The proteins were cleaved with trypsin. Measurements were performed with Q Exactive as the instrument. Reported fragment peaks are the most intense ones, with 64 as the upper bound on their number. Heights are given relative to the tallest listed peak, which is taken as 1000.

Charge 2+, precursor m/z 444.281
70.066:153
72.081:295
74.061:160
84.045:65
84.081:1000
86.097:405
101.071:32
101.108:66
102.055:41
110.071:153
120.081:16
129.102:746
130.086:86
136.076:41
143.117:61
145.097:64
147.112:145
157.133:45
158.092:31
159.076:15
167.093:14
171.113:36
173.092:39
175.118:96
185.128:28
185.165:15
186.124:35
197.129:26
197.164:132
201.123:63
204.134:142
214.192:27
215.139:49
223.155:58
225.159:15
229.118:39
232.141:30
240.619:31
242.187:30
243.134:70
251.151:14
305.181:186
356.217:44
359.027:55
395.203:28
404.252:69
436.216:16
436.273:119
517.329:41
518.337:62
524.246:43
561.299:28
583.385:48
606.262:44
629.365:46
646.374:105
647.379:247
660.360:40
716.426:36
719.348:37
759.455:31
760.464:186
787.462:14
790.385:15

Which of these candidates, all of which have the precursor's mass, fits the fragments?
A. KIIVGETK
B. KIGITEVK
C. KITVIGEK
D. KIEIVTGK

KIEIVTGK, choice D. Per candidate, the matched b and y ions number 4 for A, 4 for B, 4 for C and 9 for D.

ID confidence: 99%
Peak labels: imm V at 72.08; imm T at 74.06; imm E-H2O at 84.05; imm K-NH3 at 84.08; imm L/I at 86.10; a1 at 101.11; imm E at 102.06; y1-H2O at 129.10; y1-NH3 at 130.09; y1 at 147.11; y2-H2O at 186.12; y2 at 204.13; a2 at 214.19; b2-NH3 at 225.16; b2 at 242.19; y3 at 305.18; internal IEI at 356.22; y4 at 404.25; y5 at 517.33; b5 at 583.39; y6 at 646.37; y7 at 759.46